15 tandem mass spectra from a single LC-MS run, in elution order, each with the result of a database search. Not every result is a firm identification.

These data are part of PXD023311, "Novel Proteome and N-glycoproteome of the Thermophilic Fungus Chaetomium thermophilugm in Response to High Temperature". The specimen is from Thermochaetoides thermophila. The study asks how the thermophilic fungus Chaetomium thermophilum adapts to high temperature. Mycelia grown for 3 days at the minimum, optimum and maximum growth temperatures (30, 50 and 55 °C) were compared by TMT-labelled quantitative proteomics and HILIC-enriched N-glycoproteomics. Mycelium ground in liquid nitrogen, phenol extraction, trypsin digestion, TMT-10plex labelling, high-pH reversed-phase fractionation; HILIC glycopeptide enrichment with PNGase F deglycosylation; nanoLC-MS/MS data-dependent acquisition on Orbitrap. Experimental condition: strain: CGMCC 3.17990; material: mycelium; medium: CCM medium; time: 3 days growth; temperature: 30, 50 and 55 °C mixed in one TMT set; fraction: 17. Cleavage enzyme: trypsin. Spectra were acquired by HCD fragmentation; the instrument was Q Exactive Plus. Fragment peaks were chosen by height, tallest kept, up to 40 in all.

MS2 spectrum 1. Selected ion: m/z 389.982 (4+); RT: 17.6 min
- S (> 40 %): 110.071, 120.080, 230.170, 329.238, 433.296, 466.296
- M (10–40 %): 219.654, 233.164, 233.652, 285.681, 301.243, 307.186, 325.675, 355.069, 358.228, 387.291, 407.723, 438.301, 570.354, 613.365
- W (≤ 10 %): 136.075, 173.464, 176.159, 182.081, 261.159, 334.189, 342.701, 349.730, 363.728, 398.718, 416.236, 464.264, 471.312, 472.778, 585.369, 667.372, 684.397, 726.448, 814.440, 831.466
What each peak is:
imm H 110.071
imm F 120.080
cleaved tag 230.170
internal-FI-CO 233.164
b(2)++ 233.652
internal-FI 261.159
y(2)++ 285.681
a(1) 301.243
b(3)++ 307.186
b(1) 329.238
y(3)-NH3++ 334.189
y(3)++ 342.701
b(4)++ 363.728
y(4)-NH3++ 407.723
y(4)++ 416.236
a(2) 438.301
y(5)-NH3++ 464.264
b(2) 466.296
y(5)++ 472.778
y(2) 570.354
a(3) 585.369
b(3) 613.365
y(3)-NH3 667.372
y(3) 684.397
b(4) 726.448
y(4)-NH3 814.440
y(4) 831.466
Interpretation: [TMT6plex]-VHFIFNH[Carbamidomethyl]K[TMT6plex] 90%
Modifications: a TMT 6/10/11-plex tag on the N-terminus, carbamidomethylation on H7 and a TMT 6/10/11-plex tag on K8; Elemental formula: C69[13C]8H115N17[15N]2O15; Neutral mass: 1555.899 Da

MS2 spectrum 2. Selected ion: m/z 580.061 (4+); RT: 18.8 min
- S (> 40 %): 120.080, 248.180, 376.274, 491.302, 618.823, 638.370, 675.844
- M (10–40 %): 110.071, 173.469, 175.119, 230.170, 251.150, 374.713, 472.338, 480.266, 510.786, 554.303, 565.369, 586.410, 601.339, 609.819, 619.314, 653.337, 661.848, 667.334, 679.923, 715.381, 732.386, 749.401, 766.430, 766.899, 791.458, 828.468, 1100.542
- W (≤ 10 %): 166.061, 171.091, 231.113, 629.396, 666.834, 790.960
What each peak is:
imm H 110.071
imm F 120.080
cleaved tag 230.170
y(4)-H2O++ 374.713
y(1) 376.274
y(2) 491.302
b(7)++ 510.786
b(8)++ 554.303
b(9)-H2O++ 609.819
b(9)++ 618.823
y(3) 638.370
b(10)-H2O++ 666.834
b(10)-NH3++ 667.334
b(10)++ 675.844
b(11)++ 732.386
y(4)-NH3 749.401
y(4) 766.430
b(12)-H2O++ 766.899
Interpretation: [TMT6plex]-IHESPNLSENLSQFDK[TMT6plex] with an M+1 precursor 99%
Modifications: a TMT 6/10/11-plex tag on the N-terminus and a TMT 6/10/11-plex tag on K16; Elemental formula: C96[13C]8H164N24[15N]2O33; Neutral mass: 2316.215 Da (M+1 peak)

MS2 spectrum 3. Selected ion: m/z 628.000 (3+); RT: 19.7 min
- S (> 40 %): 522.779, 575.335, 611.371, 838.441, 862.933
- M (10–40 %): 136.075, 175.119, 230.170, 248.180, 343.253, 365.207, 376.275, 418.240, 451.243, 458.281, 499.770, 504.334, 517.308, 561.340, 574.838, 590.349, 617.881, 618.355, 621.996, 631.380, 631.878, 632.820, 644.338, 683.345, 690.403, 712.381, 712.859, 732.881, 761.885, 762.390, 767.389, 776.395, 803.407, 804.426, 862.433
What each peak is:
imm Y 136.075
y(1) 175.119
cleaved tag 230.170
b(1) 343.253
b(4)++ 365.207
y(4) 418.240
b(2) 458.281
y(5) 517.308
b(7)++ 522.779
y(6) 618.355
prec-H2O+++ 621.996
b(9)++ 632.820
b(10)++ 683.345
b(4)-NH3 712.381
y(13)++ 712.859
b(11)++ 732.881
b(12)-H2O++ 767.389
b(12)++ 776.395
y(8) 838.441
Interpretation: [TMT6plex]-LDRDLSN[Deamidated]GYTVSVGR 98%
Modifications: a TMT 6/10/11-plex tag on the N-terminus and deamidation on N7; Elemental formula: C77[13C]4H133N22[15N]O28; Neutral mass: 1880.978 Da

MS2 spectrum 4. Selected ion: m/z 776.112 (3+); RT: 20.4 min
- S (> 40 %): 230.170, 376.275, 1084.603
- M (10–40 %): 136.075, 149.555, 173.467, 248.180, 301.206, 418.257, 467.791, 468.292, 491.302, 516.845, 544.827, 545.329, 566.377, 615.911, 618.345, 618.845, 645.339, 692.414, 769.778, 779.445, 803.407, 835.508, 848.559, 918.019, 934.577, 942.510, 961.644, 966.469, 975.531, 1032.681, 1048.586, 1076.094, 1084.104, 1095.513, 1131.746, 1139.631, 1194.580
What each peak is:
imm Y 136.075
cleaved tag 230.170
b(1) 301.206
y(1) 376.275
y(2) 491.302
y(5)++ 516.845
y(6)++ 566.377
y(7)++ 615.911
b(4) 645.339
prec-H2O+++ 769.778
b(6) 803.407
y(3) 848.559
b(13)++ 918.019
y(4) 961.644
b(7) 966.469
b(14)++ 975.531
y(5) 1032.681
b(8) 1095.513
y(6) 1131.746
b(9) 1194.580
Interpretation: [TMT6plex]-ASQEGTYEVVAIK[TMT6plex]DK[TMT6plex] with an M+1 precursor 99%
Modifications: a TMT 6/10/11-plex tag on the N-terminus, a TMT 6/10/11-plex tag on K13 and a TMT 6/10/11-plex tag on K15; Elemental formula: C95[13C]12H176N21[15N]3O32; Neutral mass: 2325.314 Da (M+1 peak)

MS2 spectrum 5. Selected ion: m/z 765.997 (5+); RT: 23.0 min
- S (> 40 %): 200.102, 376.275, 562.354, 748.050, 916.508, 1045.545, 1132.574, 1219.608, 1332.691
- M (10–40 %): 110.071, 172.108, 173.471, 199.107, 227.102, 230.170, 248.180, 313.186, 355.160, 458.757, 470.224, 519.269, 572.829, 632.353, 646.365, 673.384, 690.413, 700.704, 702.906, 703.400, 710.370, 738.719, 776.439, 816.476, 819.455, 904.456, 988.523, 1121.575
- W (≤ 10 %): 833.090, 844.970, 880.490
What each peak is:
imm H 110.071
internal-PT 199.107
internal-PE 227.102
cleaved tag 230.170
internal-PEQ 355.160
y(1) 376.275
y(5)++ 458.757
internal-PTGVD 470.224
y(2) 562.354
b(7)++ 572.829
b(8)++ 646.365
y(3)-NH3 673.384
y(3) 690.413
b(9)++ 702.906
b(16)+++ 748.050
b(10)++ 776.439
y(4) 819.455
b(19)+++ 833.090
b(11)++ 844.970
b(12)++ 880.490
b(21)+++ 904.456
y(5) 916.508
b(16)++ 1121.575
Interpretation: [TMT6plex]-K[TMT6plex]APNGSMFLFHAC[Carbamidomethyl]AHNPTGVDPTPEQWK[TMT6plex] with an M+1 precursor 98%
Modifications: a TMT 6/10/11-plex tag on the N-terminus, a TMT 6/10/11-plex tag on K1, carbamidomethylation on C13 and a TMT 6/10/11-plex tag on K28; Elemental formula: C164[13C]12H265N42[15N]3O46S2; Neutral mass: 3824.949 Da (M+1 peak)

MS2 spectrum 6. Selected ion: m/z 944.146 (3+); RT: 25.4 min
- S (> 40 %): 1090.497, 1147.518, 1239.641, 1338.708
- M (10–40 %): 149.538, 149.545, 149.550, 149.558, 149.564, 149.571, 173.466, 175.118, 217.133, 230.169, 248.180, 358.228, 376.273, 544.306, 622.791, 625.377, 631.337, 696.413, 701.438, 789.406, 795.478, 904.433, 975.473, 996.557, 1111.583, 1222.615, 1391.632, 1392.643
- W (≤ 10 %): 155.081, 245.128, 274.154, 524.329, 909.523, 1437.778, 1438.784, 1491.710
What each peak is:
internal-GP 155.081
y(1) 175.118
internal-PF-CO 217.133
cleaved tag 230.169
internal-PF 245.128
b(1) 358.228
y(4) 524.329
b(2) 544.306
y(5) 625.377
b(3) 631.337
y(6) 696.413
b(5) 789.406
y(7) 795.478
b(6) 904.433
y(8) 909.523
b(7) 975.473
y(9) 996.557
b(8) 1090.497
y(10) 1111.583
b(9) 1147.518
y(11)-NH3 1222.615
y(11) 1239.641
y(12) 1338.708
b(11) 1391.632
b(11) M+1 1392.643
y(13) 1437.778
y(13) M+1 1438.784
Interpretation: [TMT6plex]-QWSGTDADGPFVVQDSNVATHLVR with an M+2 precursor 99%
Modifications: a TMT 6/10/11-plex tag on the N-terminus; Elemental formula: C121[13C]4H191N34[15N]O40; Neutral mass: 2829.416 Da (M+2 peak)

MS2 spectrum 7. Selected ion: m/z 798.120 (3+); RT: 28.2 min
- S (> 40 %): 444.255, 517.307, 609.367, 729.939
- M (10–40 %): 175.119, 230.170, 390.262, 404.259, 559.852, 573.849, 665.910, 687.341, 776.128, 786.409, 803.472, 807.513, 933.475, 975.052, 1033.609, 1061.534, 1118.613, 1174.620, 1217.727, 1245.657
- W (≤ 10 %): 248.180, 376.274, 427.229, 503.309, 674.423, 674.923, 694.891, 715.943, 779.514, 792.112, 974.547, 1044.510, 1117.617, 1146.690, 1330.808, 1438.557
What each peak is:
y(1) 175.119
cleaved tag 230.170
b(3)++ 404.259
y(4)-NH3 427.229
y(4) 444.255
b(5)++ 517.307
b(6)++ 573.849
b(7)++ 609.367
b(8)++ 665.910
y(6) 687.341
b(9)++ 729.939
a(3) 779.514
y(7) 786.409
prec-NH3+++ 792.112
b(10)++ 803.472
b(3) 807.513
y(8) 933.475
b(13)++ 974.547
b(13)++ M+1 975.052
b(5) 1033.609
y(9)-NH3 1044.510
y(9) 1061.534
b(6) 1146.690
y(10) 1174.620
b(7) 1217.727
y(11) 1245.657
b(8) 1330.808
Interpretation: [TMT6plex]-K[TMT6plex]GYPEIALQFVQDPATR with an M+1 precursor 99%
Modifications: a TMT 6/10/11-plex tag on the N-terminus and a TMT 6/10/11-plex tag on K1; Elemental formula: C104[13C]8H177N25[15N]2O30; Neutral mass: 2391.338 Da (M+1 peak)

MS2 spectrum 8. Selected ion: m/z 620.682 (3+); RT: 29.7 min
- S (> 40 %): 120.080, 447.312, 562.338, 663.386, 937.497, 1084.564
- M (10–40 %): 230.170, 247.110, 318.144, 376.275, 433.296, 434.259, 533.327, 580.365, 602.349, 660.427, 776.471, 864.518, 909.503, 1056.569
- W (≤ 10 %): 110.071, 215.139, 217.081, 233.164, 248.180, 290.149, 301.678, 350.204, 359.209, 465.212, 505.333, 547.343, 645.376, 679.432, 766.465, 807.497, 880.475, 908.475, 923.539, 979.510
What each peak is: no ion series assigned
Interpretation: no peptide assigned
Neutral mass: 1859.024 Da

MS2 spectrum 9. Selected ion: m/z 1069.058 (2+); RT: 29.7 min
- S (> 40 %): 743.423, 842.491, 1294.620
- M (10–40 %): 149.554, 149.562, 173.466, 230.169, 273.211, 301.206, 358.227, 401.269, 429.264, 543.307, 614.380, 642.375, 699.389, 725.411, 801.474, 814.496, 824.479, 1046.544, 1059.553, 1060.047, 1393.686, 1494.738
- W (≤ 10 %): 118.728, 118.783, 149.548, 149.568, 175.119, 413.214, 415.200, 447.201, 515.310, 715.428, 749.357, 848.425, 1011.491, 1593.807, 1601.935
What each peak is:
y(1) 175.119
cleaved tag 230.169
a(1) 273.211
b(1) 301.206
b(2) 358.227
a(3) 401.269
y(4)-NH3 413.214
b(3) 429.264
internal-PWY 447.201
a(4) 515.310
b(4) 543.307
a(5) 614.380
b(5) 642.375
a(6) 715.428
b(6)-H2O 725.411
b(6) 743.423
y(7) 749.357
a(7) 814.496
b(7)-H2O 824.479
b(7) 842.491
y(8) 848.425
y(9) 1011.491
prec-H2O++ 1059.553
prec-NH3++ 1060.047
y(11) 1294.620
y(12) 1393.686
y(13) 1494.738
y(14) 1593.807
Interpretation: [TMT6plex]-AGANVTVPWYVMTSGPTR with an M+1 precursor 99%
Modifications: a TMT 6/10/11-plex tag on the N-terminus; Elemental formula: C93[13C]4H151N24[15N]O27S; Neutral mass: 2136.101 Da (M+1 peak)

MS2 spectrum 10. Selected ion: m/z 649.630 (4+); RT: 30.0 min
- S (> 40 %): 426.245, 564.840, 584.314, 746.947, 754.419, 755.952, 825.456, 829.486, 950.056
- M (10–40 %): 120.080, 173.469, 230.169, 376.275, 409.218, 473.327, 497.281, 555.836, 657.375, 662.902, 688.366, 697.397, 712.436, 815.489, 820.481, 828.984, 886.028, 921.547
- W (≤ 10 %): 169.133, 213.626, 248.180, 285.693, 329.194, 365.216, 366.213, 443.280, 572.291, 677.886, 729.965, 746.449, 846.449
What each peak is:
imm F 120.080
y(4)++ 213.626
cleaved tag 230.169
y(3) 329.194
y(4)-NH3 409.218
y(4) 426.245
b(2) 443.280
y(5) 497.281
b(7)-H2O++ 555.836
b(7)++ 564.840
y(6) 584.314
b(4) 657.375
b(9)++ 662.902
y(7) 697.397
b(10)++ 712.436
b(11)-H2O++ 746.947
y(8) 754.419
b(11)++ 755.952
b(12)-H2O++ 820.481
y(9) 825.456
b(12)++ 829.486
b(13)++ 886.028
b(14)++ 921.547
b(15)++ 950.056
Interpretation: [TMT6plex]-NVVN[Deamidated]GGK[TMT6plex]PVVSFIAGISAPPGR 95%
Modifications: a TMT 6/10/11-plex tag on the N-terminus, deamidation on N4 and a TMT 6/10/11-plex tag on K7; Elemental formula: C112[13C]8H197N29[15N]2O32; Neutral mass: 2594.491 Da

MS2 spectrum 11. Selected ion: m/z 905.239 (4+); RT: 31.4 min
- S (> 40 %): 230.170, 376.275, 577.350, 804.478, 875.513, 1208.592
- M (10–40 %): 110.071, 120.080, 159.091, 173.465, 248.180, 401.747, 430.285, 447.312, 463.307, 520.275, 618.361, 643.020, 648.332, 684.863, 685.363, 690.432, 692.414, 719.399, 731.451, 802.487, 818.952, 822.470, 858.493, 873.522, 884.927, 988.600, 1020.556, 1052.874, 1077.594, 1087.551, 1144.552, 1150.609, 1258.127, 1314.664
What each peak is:
imm H 110.071
cleaved tag 230.170
y(1) 376.275
b(2) 430.285
y(2) 463.307
internal-PPPID 520.275
y(3) 577.350
b(4) 618.361
internal-PPPIDQ 648.332
y(4) 690.432
b(5) 731.451
b(6) 802.487
y(5) 804.478
y(6)-NH3 858.493
b(7) 873.522
y(6) 875.513
b(15)++ 884.927
y(7) 988.600
b(20)++ 1144.552
b(21)++ 1208.592
b(22)++ 1258.127
b(23)++ 1314.664
Interpretation: [TMT6plex]-SISTLAAQDDDADVHPPPIDQVLIANINSK[TMT6plex] with an M+2 precursor 99%
Modifications: a TMT 6/10/11-plex tag on the N-terminus and a TMT 6/10/11-plex tag on K30; Elemental formula: C152[13C]8H261N39[15N]2O53; Neutral mass: 3616.927 Da (M+2 peak)

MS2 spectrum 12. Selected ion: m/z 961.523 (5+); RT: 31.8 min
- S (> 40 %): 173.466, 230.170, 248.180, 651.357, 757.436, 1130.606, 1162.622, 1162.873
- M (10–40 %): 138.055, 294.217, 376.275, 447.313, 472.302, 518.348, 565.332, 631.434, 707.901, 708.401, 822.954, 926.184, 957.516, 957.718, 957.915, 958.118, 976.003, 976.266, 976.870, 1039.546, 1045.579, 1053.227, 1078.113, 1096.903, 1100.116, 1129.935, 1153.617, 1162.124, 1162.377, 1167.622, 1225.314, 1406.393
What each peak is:
cleaved tag 230.170
b(1)++ 294.217
y(1) 376.275
y(2) 447.313
b(5)++ 472.302
y(3) 518.348
b(7)++ 565.332
y(4) 631.434
b(9)++ 651.357
b(10)++ 707.901
b(10)++ M+1 708.401
b(11)++ 757.436
b(12)++ 822.954
prec-H2O^5 957.516
prec-NH3^5 957.718
prec-NH3^5 M+1 957.915
prec-NH3^5 M+2 958.118
y(15)++ 1045.579
y(22)+++ 1053.227
y(23)+++ 1096.903
y(24)+++ 1129.935
y(17)++ 1153.617
y(25)+++ 1167.622
Interpretation: [TMT6plex]-K[TMT6plex]PTASADGDIVMTETYK[TMT6plex]TDAEWEAEK[TMT6plex]DASLLAAK[TMT6plex] with an M+2 precursor 90%
Modifications: a TMT 6/10/11-plex tag on the N-terminus, a TMT 6/10/11-plex tag on K1, a TMT 6/10/11-plex tag on K17, a TMT 6/10/11-plex tag on K26 and a TMT 6/10/11-plex tag on K34; Elemental formula: C198[13C]20H351N44[15N]5O68S; Neutral mass: 4802.579 Da (M+2 peak)

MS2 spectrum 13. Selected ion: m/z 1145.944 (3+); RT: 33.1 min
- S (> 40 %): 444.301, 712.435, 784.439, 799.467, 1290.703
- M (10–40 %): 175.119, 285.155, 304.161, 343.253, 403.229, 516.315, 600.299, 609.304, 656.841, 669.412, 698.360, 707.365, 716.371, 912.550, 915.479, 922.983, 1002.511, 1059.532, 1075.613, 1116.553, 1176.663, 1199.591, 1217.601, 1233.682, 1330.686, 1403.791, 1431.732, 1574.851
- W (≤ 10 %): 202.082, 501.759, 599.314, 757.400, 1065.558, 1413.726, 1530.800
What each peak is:
y(1) 175.119
internal-SN 202.082
internal-NIG 285.155
y(2) 304.161
b(1) 343.253
y(3) 403.229
b(2) 444.301
y(4) 516.315
b(4) 669.412
b(5) 784.439
b(6) 915.479
b(7) 1002.511
b(8) 1059.532
b(9) 1116.553
b(10)-H2O 1199.591
b(10) 1217.601
b(11) 1330.686
b(12)-H2O 1413.726
b(12) 1431.732
b(13) 1530.800
Interpretation: [TMT6plex]-LTPQDMSGGTITVSNIGNIGGTYLSP[Oxidation]VIVER with an M+1 precursor 55%; alternatively [TMT6plex]-LTPQDM[Oxidation]SGGTITVSNIGNIGGTYLSPVIVER with an M+1 precursor 35%
Same sequence; the site is what is uncertain.
Neutral mass: 3434.810 Da (M+1 peak)

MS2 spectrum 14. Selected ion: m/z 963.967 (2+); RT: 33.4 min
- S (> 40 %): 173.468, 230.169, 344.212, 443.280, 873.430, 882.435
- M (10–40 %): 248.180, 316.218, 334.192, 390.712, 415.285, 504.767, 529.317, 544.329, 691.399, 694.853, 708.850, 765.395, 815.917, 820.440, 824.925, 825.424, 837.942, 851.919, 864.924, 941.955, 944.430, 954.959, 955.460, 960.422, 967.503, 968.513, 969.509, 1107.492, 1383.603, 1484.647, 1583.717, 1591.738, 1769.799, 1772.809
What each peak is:
cleaved tag 230.169
a(1) 316.218
b(1) 344.212
a(2) 415.285
b(2) 443.280
b(3) 544.329
b(4) 691.399
b(5) 820.440
prec-H2O++ 954.959
prec-NH3++ 955.460
y(8) 960.422
b(6) 967.503
y(9) 1107.492
y(11) 1383.603
y(12) 1484.647
y(13) 1583.717
Interpretation: [TMT6plex]-NVTFEFPQTTITDY with a sodium ion in place of a proton (+21.982 Da); the site is not settled 40%
Neutral mass: 1925.919 Da

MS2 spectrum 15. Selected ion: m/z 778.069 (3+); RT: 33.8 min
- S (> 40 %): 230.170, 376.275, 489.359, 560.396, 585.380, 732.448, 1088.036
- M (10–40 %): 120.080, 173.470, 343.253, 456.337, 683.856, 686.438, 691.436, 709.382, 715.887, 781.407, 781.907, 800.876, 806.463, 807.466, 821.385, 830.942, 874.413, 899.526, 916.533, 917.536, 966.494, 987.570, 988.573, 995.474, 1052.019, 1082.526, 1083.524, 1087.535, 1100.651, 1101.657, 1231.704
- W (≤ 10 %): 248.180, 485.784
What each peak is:
imm F 120.080
cleaved tag 230.170
b(1) 343.253
y(1) 376.275
b(2) 456.337
y(2) 489.359
y(3) 560.396
b(3) 585.380
y(4) 691.436
b(4) 732.448
y(12)++ 800.876
y(5) 806.463
y(13)++ 874.413
b(6) 916.533
y(6) 966.494
b(7) 987.570
y(15)++ 995.474
b(8) 1100.651
Interpretation: [TMT6plex]-LLEFPSALEDC[Carbamidomethyl]DMAIK[TMT6plex], carrying a sodium ion in place of a proton (+21.982 Da) at an undetermined site 90%
Neutral mass: 2331.185 Da